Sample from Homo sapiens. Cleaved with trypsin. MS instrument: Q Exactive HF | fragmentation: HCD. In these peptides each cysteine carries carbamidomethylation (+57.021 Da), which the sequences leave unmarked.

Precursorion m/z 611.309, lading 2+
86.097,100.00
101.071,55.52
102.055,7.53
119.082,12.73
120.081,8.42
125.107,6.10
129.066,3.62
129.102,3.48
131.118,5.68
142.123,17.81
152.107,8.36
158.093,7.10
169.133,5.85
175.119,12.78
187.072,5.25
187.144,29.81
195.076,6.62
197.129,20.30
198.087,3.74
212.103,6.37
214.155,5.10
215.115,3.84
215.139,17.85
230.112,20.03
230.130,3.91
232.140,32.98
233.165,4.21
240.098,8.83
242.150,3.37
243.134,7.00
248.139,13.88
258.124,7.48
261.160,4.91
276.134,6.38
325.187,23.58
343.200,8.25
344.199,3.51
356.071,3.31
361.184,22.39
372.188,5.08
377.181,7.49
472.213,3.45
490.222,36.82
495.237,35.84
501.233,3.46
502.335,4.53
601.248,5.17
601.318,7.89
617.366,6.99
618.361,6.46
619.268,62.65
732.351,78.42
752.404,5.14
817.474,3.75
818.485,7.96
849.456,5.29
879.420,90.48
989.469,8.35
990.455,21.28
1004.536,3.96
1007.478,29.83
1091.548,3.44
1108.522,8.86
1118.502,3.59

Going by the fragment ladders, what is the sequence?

Precursor at m/z 611.309 and 2+, hence neutral mass 1220.603 Da.

y ladder (C-terminus first), start = water + proton (19.018):
y1 175.119: +156.101 = R
y2 232.140: +57.021 = G
y3 361.184: +129.044 = E
y4 490.222: +129.038 = E
y5 619.268: +129.046 = E
y6 732.351: +113.083 = L/I
y7 879.420: +147.069 = F
y8 1007.478: +128.058 = Q
y9 1108.522: +101.044 = T
Remainder from the last y ion to MH+: 113.09 = L/I

b ladder (N-terminus first), start = proton (1.007):
b2 215.139: +214.132 = possibly L/I + T
b3 343.200: +128.061 = Q

The matched peptide reads LTQFLEEEGR and has a calculated mass of 1220.604 Da. Caveat: nothing in these steps tells L from I.

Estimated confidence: 99%
Identified fragments: y1 (175.119), y2 (232.140), y3 (361.184), y4 (490.222), y5 (619.268), y6 (732.351), y7 (879.420), y8 (1007.478), y9 (1108.522), b2 (215.139), b3 (343.200), y1-17 (158.093), y2-17 (215.115), y4-18 (472.213), y8-18 (989.469), y8-17 (990.455), y8-18^2 (495.237), b2-18 (197.129), b3-18 (325.187), a2 (187.144), internal EG (187.072), internal TQ-18 (212.103), internal TQ (230.112), internal FL-28 (233.165), internal LE (243.134), internal QF-28 (248.139), internal FL (261.160), internal QF (276.134), internal TQF (377.181), imm. L/I (86.097), imm. Q (101.071), imm. E (102.055), imm. F (120.081)